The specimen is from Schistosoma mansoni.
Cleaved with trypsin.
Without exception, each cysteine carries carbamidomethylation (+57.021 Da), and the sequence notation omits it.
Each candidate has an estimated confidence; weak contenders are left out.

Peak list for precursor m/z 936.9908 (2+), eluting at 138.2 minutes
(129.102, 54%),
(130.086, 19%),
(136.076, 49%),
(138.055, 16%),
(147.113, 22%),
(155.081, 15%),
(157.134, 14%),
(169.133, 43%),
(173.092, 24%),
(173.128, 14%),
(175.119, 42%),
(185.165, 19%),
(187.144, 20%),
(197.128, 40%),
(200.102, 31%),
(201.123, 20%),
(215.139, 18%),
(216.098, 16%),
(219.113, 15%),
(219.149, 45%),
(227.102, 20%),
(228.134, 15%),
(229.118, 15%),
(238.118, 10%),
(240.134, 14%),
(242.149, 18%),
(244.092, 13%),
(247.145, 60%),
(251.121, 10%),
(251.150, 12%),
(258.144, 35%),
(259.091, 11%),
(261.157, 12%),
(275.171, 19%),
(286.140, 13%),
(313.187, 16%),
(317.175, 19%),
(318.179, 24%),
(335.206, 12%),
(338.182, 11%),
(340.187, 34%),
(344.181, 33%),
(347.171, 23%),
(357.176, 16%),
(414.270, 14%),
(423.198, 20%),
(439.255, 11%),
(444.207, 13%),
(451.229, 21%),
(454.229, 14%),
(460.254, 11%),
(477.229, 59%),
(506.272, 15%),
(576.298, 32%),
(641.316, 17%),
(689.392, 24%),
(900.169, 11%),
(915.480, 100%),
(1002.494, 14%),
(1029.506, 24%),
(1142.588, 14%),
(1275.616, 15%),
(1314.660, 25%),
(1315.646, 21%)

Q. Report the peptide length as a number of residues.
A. It contains 17 residues.

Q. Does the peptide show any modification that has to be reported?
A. No modifications to list.

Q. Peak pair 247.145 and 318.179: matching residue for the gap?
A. The gap comes to 71.034. The residue that fits is alanine (A), residue mass 71.037.

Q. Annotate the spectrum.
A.
ion	m/z
y1 +K	147.113
y2 +Q	275.171
y4 +SD	477.229
y5 +V	576.298
y6 +L	689.392
y8 +PE	915.480
y9 +N	1029.506
y10 +L	1142.588
y12 +GD	1314.660
b2 +VF	247.145
b3 +A	318.179
y1-H2O	129.102
y1-NH3	130.086
y2-NH3	258.144
a2	219.149
int(LGD)	286.140
int(AQL)	313.187
int(PEL)	340.187
int(FAQ)	347.171
int(PELV)	439.255
int(LNPE)	454.229
int(FAQL)	460.254
int(PELVSD)	641.316

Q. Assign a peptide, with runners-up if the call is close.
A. {"VFAQLGDLNPELVSDQK": 0.99}

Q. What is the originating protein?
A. Eukaryotic translation initiation factor 2 subunit 2 (C4QPK4), residues 131 to 147.

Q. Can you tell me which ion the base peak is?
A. The identity of the m/z 915.480 peak is y8: the last 8 residues (PELVSDQK), charge 1+.